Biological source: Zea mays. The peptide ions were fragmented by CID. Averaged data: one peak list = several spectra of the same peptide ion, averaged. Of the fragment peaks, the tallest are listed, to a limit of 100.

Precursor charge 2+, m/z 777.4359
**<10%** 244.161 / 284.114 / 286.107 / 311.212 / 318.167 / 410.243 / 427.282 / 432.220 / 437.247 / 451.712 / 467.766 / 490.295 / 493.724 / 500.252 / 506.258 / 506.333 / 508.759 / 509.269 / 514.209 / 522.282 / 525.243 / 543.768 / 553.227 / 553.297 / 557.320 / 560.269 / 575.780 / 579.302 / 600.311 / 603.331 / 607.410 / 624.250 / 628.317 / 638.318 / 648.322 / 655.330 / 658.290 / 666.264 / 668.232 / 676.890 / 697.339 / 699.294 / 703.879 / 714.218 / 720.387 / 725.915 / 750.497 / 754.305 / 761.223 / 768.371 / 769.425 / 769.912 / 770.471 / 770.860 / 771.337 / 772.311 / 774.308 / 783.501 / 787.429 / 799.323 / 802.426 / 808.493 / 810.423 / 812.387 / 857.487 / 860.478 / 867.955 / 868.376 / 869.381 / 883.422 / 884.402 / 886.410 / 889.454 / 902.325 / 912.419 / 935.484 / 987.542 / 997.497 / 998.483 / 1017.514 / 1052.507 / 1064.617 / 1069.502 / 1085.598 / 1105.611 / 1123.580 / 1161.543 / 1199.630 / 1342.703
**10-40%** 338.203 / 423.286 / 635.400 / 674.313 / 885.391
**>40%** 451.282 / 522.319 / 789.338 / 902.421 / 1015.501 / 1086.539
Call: QLILAILDNQNNGK
Certainty: almost certain
Next best: none
Modified residues: none; Elemental formula: C67H116N20O22; Calculated monoisotopic mass: 1552.8573 Da; Matched intensity: 65%; Bond coverage: 9 of 13; From protein: GRF-interacting factor 1 (GIF1, A5HEH4); Location: 37-50
Fragment matches:
318.167,y3
432.220,y4
560.269,y5
674.313,y6
789.338,y7
902.421,y8
451.712,y8++
1015.501,y9
1086.539,y10
543.768,y10++
1199.630,y11
600.311,y11++
771.337,y7-H2O
772.311,y7-NH3
884.402,y8-H2O
885.391,y8-NH3
997.497,y9-H2O
998.483,y9-NH3
1069.502,y10-NH3
338.203,b3-NH3
451.282,b4-NH3
522.319,b5-NH3
635.400,b6-NH3
1105.611,b10-NH3
286.107,int NNG
886.410,y8-NH3 13C